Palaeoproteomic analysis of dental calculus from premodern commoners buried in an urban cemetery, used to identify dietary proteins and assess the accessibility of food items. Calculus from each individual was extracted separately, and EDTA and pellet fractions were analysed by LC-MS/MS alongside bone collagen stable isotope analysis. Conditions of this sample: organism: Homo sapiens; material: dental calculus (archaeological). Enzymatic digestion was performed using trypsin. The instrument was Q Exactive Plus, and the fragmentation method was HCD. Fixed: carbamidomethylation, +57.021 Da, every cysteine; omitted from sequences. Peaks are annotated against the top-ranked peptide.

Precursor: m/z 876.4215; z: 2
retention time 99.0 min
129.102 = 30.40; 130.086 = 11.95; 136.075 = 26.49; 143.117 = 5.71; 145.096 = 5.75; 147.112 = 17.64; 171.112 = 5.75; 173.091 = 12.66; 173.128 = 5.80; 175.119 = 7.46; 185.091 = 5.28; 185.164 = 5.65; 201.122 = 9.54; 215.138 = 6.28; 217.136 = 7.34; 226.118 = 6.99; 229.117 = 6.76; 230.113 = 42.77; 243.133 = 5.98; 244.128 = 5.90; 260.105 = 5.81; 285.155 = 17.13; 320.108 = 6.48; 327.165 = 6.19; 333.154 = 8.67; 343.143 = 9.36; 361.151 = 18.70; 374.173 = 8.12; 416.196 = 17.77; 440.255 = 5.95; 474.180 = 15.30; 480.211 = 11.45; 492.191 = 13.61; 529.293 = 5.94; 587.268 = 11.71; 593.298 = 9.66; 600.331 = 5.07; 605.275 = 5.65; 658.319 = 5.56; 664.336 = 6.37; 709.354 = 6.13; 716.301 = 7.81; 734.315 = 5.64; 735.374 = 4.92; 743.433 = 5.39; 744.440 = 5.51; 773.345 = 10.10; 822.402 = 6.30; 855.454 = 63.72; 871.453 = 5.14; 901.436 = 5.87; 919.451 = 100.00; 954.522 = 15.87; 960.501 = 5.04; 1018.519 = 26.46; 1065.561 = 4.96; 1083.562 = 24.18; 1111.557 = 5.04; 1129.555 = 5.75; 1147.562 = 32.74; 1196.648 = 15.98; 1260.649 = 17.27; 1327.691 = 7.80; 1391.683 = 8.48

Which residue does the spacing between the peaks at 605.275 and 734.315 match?
The peaks are 129.040 apart, matching glutamate (E) with residue mass 129.043.

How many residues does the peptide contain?
17 amino acid residues.

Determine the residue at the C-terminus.
It is lysine (K).

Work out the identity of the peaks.
  919.451 y9
  855.454 y9-CH4SO
  230.113 b3
  1147.562 y11
  129.102 y1-H2O
  1018.519 y10
  1083.562 y11-CH4SO
  361.151 b4
  147.112 y1
  1260.649 y12
  1196.648 y12-CH4SO
  954.522 y10-CH4SO
  474.180 b5-H2O
  492.191 b5
  173.091 b2
  130.086 y1-NH3
  587.268 b6-H2O
  480.211 y4
  593.298 y5
  201.122 int(EV-CO)
  343.143 b4-H2O
  1391.683 y13
  374.173 int(MIE)
  716.301 b7-H2O
  1327.691 y13-CH4SO
  229.117 int(EV)
  320.108 int(GMM)
  664.336 y6
  822.402 y8
  215.138 int(IE-CO)
  327.165 int(PSAA)
  243.133 int(IE)
  529.293 y5-CH4SO
  244.128 y2-H2O
  901.436 y9-H2O
  260.105 int(AGM)
  145.096 a2
  1129.555 y11-H2O
  605.275 b6
  734.315 b7
  185.091 int(PS)
  600.331 y6-CH4SO
  735.374 y7

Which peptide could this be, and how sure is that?
TAGMMIEVPSAALM(ox)ADK (prob. 0.99)

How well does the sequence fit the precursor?
The m/z calculates to 876.4225, so the error is -1.1 ppm.

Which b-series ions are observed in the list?
b2, b3, b4, b5, b6 and b7.

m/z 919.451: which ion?
m/z 919.451 is y9: the last 9 residues (PSAALMADK), charge 1+.